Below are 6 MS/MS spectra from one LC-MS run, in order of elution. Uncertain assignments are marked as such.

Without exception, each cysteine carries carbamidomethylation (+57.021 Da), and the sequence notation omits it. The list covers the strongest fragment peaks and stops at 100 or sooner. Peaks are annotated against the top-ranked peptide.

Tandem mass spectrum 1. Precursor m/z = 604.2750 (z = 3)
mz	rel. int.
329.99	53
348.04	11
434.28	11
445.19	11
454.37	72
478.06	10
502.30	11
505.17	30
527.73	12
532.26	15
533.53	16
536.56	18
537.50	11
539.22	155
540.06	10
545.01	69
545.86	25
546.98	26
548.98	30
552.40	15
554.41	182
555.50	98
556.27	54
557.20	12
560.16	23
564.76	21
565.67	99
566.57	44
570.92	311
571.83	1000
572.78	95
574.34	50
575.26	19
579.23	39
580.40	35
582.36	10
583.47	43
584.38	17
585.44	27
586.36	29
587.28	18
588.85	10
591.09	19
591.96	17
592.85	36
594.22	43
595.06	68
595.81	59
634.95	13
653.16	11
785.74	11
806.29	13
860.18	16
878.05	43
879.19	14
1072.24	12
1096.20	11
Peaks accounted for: -
Best match: unidentified

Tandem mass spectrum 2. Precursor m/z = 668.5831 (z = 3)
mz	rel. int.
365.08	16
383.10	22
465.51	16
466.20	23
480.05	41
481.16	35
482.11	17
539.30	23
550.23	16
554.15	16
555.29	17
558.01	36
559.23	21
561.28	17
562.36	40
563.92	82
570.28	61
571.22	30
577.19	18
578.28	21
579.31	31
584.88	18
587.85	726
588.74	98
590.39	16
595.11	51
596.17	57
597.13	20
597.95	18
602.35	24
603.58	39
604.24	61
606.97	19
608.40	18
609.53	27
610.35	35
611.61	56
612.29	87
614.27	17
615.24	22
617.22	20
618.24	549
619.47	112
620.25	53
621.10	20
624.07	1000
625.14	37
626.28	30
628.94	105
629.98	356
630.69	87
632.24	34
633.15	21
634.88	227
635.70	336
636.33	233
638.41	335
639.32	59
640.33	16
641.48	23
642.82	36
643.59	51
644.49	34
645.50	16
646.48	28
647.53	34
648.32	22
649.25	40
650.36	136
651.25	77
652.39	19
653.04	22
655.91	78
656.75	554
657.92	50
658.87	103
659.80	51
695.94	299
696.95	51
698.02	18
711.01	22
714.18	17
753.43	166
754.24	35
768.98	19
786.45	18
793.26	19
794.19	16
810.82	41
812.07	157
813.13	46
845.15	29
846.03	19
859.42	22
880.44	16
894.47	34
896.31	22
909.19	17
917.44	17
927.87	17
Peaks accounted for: 649.25 is y5; 587.85 is y10^2; 638.41 is y11^2; 695.94 is y12^2; 753.43 is y13^2; 634.88 is b11^2; 812.07 is b7-H2O; 635.70 is precursor-H3PO4^3; 813.13 is b7-H2O M+1
Best match: ESS(ph)DDDTPFHGSNCLDK
Assignment confidence: 70%
Not ruled out: ES(ph)SDDDTPFHGSNCLDK (25%)
The doubt is over which residue is modified.

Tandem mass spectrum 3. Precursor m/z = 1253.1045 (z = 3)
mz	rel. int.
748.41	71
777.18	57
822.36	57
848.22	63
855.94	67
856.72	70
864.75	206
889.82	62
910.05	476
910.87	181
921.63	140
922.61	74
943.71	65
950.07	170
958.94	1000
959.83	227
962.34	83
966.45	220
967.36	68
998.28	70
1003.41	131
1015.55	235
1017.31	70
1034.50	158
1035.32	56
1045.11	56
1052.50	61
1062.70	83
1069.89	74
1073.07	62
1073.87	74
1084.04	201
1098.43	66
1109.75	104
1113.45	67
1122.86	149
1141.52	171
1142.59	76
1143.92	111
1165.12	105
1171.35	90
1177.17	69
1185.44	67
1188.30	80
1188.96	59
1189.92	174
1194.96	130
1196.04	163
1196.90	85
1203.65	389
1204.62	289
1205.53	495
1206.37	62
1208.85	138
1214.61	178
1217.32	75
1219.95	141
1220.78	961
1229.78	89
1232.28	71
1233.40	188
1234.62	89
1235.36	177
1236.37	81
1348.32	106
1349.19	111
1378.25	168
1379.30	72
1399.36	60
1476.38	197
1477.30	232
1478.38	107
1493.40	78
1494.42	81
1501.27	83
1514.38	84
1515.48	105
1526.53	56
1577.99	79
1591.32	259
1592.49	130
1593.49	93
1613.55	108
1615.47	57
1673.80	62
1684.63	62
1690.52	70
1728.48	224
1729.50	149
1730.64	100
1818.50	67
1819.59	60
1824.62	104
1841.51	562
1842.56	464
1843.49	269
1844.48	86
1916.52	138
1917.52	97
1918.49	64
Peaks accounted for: 1003.41 is y8; 1233.40 is y10; 1348.32 is y11; 1476.38 is y13; 1591.32 is y14; 1690.52 is y15; 1916.52 is y17; 958.94 is y17^2; 1015.55 is y18^2; 1122.86 is y20^2; 1098.43 is b9; 1399.36 is b12; 1514.38 is b13; 1613.55 is b14; 1728.48 is b15; 864.75 is b15^2; 1841.51 is b16; 921.63 is b16^2; 1034.50 is b18^2; 1084.04 is b19^2; 1141.52 is b20^2; 1205.53 is b22^2; 1493.40 is y14-H3PO4; 1818.50 is y17-H3PO4; 966.45 is y18-H3PO4^2; 910.05 is b7 or y16^2; 1378.25 is b25^2 or y13-H3PO4; 1220.78 is precursor-H3PO4^3; 1349.19 is y11 M+1; 1494.42 is y14-H3PO4 M+1; 1729.50 is b15 M+1; 1842.56 is b16 M+1; 1917.52 is y17 M+1
Best match: FSEM(ox)M(ox)DHMGGDEDVDLPEVDGADDDSQDS(ph)DDEK
Assignment confidence: 35%
Not ruled out: FSEMM(ox)DHM(ox)GGDEDVDLPEVDGADDDSQDS(ph)DDEK (20%); FSEM(ox)MDHM(ox)GGDEDVDLPEVDGADDDSQDS(ph)DDEK (20%); FSEM(ox)MDHM(ox)GGDEDVDLPEVDGADDDS(ph)QDSDDEK (20%)
The doubt is over which residue is modified.

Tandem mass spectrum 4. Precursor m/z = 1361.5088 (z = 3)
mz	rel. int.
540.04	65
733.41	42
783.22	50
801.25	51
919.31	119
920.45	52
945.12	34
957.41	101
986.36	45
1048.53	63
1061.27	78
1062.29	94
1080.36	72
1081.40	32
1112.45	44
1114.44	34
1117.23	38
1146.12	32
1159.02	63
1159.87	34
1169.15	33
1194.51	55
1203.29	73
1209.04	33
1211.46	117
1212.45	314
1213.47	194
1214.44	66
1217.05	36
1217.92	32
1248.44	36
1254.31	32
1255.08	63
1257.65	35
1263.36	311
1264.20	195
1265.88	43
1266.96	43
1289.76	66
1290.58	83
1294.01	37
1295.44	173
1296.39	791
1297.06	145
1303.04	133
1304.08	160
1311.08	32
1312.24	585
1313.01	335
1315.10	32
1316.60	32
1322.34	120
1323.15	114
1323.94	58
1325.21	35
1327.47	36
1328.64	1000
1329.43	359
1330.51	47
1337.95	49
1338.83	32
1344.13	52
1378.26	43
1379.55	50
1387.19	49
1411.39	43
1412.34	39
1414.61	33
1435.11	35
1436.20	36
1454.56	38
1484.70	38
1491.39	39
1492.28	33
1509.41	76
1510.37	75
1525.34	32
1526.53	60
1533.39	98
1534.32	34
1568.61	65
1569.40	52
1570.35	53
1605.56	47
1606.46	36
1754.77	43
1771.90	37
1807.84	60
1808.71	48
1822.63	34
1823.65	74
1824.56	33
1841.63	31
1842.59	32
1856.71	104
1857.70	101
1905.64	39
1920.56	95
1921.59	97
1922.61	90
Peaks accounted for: -
Best match: not identified

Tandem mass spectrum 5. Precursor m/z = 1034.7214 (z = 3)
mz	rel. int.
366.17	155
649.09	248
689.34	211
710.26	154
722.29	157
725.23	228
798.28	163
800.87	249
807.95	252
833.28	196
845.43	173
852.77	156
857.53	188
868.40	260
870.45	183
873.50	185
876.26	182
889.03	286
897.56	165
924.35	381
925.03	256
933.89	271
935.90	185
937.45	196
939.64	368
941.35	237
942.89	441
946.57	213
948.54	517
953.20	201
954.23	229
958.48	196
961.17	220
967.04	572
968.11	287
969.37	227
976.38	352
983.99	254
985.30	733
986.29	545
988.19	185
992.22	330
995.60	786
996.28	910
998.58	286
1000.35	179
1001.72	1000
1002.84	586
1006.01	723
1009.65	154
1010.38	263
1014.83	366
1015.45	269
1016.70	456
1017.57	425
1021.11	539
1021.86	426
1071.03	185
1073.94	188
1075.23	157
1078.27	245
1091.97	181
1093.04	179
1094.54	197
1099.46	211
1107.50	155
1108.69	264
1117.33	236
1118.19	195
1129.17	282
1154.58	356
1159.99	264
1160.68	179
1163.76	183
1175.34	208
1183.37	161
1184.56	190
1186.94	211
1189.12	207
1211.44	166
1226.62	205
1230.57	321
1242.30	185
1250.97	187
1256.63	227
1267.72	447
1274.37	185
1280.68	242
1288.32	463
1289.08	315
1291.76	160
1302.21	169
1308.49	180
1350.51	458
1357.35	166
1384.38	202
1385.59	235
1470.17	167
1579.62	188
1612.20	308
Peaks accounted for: -
Best match: unassigned

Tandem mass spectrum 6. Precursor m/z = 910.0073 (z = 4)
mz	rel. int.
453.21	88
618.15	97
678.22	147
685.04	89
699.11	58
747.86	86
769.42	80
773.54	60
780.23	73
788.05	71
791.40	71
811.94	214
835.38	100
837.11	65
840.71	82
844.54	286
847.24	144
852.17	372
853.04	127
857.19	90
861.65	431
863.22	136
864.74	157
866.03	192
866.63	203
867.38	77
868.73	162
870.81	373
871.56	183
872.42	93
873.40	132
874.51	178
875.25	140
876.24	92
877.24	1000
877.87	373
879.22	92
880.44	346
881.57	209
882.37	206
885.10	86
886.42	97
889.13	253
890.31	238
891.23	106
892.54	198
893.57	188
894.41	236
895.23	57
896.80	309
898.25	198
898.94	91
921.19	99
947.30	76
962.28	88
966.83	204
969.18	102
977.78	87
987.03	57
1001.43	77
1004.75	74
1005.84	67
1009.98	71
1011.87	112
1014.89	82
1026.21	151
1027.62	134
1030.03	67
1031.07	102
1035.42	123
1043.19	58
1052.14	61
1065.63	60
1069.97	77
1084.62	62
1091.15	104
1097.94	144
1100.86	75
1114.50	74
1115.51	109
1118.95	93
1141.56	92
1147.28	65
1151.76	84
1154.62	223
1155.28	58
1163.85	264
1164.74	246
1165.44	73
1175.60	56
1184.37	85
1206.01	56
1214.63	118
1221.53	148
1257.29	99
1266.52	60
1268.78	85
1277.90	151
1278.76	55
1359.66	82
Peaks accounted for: -
Best match: no peptide assigned

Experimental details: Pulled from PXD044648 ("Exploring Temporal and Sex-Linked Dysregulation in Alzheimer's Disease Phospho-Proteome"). The sample originates from Mus musculus. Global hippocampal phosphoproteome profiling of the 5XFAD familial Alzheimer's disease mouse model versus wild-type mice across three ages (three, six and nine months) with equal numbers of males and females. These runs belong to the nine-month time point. The sample: material: hippocampus; time: 9 months of age; extract: TiO2-enriched phosphopeptides. The peptides come from proteins digested with trypsin. These are CID spectra acquired on LTQ Orbitrap Elite. Low-resolution MS/MS; allow 0.5 m/z on fragment masses.